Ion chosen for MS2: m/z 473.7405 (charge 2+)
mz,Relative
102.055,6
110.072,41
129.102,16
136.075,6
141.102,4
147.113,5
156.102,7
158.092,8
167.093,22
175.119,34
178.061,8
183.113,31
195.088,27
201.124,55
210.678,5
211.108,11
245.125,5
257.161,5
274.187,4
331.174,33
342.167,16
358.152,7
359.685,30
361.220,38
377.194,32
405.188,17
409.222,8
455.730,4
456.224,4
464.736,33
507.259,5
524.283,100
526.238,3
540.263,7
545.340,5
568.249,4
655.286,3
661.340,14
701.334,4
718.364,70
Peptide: EVGHYSVR
Confidence: very strong
Monoisotopic mass: 945.4668 Da
Precursor mass error: -0.4 ppm
Matched intensity: 79%
Backbone bonds with an ion: 7 of 7
Protein match: Formate dehydrogenase-H (Selenocysteine) (fdhF, Q180G2)
Position in protein: 582-589
Species: Clostridioides difficile
Residues whose order the peaks leave open: none
Peak assignments:
ion	m/z
a_1	102.06
imm. H	110.07
imm. Y	136.08
y_1-NH3	158.09
internal-GH-CO	167.09
y_1	175.12
internal-GH	195.09
a_2	201.12
b_2-H2O	211.11
y_2-NH3	257.16
y_2	274.19
y_5 2+	331.17
internal-GHY	358.15
y_6 2+	359.69
y_3	361.22
b_4-H2O	405.19
y_7 2+	409.22
precursor-H2O 2+	464.74
y_4-NH3	507.26
y_4	524.28
b_5-H2O	568.25
b_6-H2O	655.29
y_5	661.34
y_6-NH3	701.33
y_6	718.36

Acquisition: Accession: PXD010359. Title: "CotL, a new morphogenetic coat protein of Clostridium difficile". The sample was prepared from Clostridioides difficile 630. Recorded for this sample: strain: 630; material: spores; extract: total spore proteins, urea 8 M. The proteins had been digested by trypsin. Instrument and fragmentation method: Q Exactive HF, HCD.